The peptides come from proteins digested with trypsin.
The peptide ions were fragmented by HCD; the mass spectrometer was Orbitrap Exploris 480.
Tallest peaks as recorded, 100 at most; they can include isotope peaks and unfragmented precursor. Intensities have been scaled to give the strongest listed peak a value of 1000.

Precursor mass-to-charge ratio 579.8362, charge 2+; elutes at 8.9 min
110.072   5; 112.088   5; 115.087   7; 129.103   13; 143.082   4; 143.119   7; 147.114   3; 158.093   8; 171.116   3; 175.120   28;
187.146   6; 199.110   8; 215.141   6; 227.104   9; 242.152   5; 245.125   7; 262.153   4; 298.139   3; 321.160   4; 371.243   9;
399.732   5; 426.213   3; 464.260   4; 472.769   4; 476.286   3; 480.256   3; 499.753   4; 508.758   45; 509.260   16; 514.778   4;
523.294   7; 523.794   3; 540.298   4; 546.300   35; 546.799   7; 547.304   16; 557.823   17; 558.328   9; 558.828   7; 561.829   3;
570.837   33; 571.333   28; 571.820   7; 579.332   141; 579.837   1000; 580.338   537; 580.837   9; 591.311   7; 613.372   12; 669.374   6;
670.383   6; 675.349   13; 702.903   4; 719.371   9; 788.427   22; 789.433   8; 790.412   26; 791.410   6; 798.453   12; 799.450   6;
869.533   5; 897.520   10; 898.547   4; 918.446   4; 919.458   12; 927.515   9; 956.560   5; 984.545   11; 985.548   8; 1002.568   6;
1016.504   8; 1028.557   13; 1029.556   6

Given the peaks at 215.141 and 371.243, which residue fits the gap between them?
Difference 156.102, in line with arginine (R) (residue mass 156.101).

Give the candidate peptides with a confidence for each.
1) ITRLEGQVSR (99%)

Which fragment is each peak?
579.84 precursor^2+, 580.34 precursor^2+ isotope, 546.30 y5, 570.84 precursor-H2O^2+, 175.12 y1, 788.43 y7, 547.30 y5 isotope, 1028.56 y9-NH3, 675.35 y6, 798.45 b7, 613.37 b5, 984.55 b9, 897.52 b8, 927.52 y8-NH3, 371.24 b3, 580.84 precursor^2+ 2nd isotope, 789.43 y7 isotope, 985.55 b9 isotope, 158.09 y1-NH3, 245.13 y2-NH3, 523.29 y9^2+, 187.15 a2, 215.14 b2, 1029.56 y9-NH3 isotope, 799.45 b7 isotope, 399.73 b7^2+, 112.09 imm R-NH3, 956.56 a9, 472.77 y8^2+, 464.26 y8-NH3^2+, 262.15 y2, 514.78 y9-NH3^2+, 523.79 y9^2+ isotope

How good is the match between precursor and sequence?
Computed m/z 579.8331, giving +5.3 ppm error.

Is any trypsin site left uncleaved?
1 in total, after R3.

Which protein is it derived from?
Tol-pal system protein YbgF (ygbF, A0A4P6HKG7, Solidesulfovibrio carbinolicus), residues 78 to 87.